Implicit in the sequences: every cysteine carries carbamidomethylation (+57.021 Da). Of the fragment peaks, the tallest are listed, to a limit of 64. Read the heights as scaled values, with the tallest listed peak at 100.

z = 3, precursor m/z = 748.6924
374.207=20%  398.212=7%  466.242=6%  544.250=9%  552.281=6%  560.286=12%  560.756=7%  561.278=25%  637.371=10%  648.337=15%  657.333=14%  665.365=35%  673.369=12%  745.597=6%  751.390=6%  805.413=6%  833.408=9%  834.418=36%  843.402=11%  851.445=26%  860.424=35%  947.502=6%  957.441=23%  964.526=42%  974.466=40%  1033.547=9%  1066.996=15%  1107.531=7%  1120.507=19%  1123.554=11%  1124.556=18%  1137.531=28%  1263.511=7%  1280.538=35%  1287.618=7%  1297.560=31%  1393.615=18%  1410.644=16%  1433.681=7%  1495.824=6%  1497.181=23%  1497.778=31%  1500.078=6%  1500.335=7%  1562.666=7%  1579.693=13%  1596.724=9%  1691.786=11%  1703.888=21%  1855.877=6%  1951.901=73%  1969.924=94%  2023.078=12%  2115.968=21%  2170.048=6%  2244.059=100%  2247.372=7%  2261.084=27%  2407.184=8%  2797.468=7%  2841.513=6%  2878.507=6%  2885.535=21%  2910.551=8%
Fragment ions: nothing assigned
Proposed peptides: no reliable match
Measured neutral mass: 2243.055 Da

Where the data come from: The material is from Mus musculus. Proximity-biotinylated lysates (1 mg) digested with LysC/trypsin; biotinylated peptides enriched with anti-biotin antibody beads; C18 Stage tips; nanoElute C18 90 min gradient; timsTOF Pro positive mode PASEF. For digestion, trypsin was used. Acquired on timsTOF Pro. The software merged each recognised isotope cluster into one peak at charge 1.